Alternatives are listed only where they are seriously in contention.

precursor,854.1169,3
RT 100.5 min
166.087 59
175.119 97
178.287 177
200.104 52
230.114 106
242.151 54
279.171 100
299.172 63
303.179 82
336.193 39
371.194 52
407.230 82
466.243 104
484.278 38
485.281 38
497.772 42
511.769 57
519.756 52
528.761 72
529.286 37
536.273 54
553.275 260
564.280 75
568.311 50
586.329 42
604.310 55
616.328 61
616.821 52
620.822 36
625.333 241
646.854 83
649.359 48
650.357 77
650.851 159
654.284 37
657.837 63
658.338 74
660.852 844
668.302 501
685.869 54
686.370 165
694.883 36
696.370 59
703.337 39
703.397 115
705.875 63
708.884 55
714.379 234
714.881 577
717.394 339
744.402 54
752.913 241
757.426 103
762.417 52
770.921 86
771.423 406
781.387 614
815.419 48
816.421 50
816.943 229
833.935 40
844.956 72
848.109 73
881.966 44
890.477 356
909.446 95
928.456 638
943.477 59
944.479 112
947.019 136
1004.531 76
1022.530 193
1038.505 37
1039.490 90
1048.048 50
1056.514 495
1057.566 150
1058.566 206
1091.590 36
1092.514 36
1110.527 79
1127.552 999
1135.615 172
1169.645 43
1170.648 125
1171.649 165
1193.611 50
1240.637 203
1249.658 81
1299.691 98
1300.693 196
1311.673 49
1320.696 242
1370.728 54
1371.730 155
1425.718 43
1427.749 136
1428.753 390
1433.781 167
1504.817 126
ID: TQQTLEHALLNAIAQFIDSYQR - very high, 99%
Modified residues: none; Chemical formula: C113H178N32O36; Error: +8.1 ppm; Intensity explained: 61%; Backbone bonds with an ion: 15 of 21; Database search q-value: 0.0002; Organism: Escherichia coli; Neutral mass: 2559.329 Da; Order taken from the database: T1-Q2, Q3-A8
Peaks accounted for: y(1) 175.119 | int. AQ 200.104 | b(2) 230.114 | int. LNA 299.172 | y(2) 303.179 | y(3) 466.243 | b(9)(2+) 511.769 | y(8)-H2O(2+) 519.756 | y(8)(2+) 528.761 | y(4) 553.275 | y(9)(2+) 564.280 | b(10)(2+) 568.311 | b(11)-H2O(2+) 616.328 | b(11)-NH3(2+) 616.821 | y(10)(2+) 620.822 | b(11)(2+) 625.333 | b(12)(2+) 660.852 | y(5) 668.302 | b(13)-NH3(2+) 708.884 | b(13)(2+) 717.394 | b(14)-NH3(2+) 744.402 | b(14)(2+) 752.913 | y(6) 781.387 | b(15)(2+) 816.943 | precursor-H2O(3+) 848.109 | b(16)-NH3(2+) 881.966 | b(16)(2+) 890.477 | b(8) 909.446 | y(7) 928.456 | b(17)(2+) 947.019 | b(18)(2+) 1004.531 | b(9) 1022.530 | y(8)-H2O 1038.505 | y(8)-NH3 1039.490 | b(19)(2+) 1048.048 | y(8) 1056.514 | y(9)-NH3 1110.527 | y(9) 1127.552 | b(10) 1135.615 | b(21)(2+) 1193.611 | y(10) 1240.637 | b(11) 1249.658 | y(11) 1311.673 | b(12) 1320.696 | y(12) 1425.718 | b(13) 1433.781 | b(14) 1504.817

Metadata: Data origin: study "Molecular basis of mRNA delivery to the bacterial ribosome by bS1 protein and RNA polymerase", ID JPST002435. Origin (species): Escherichia coli. Conditions of this sample: fraction: peptide SEC fraction 8. Digestion: trypsin. Setup: Orbitrap Fusion Lumos, HCD.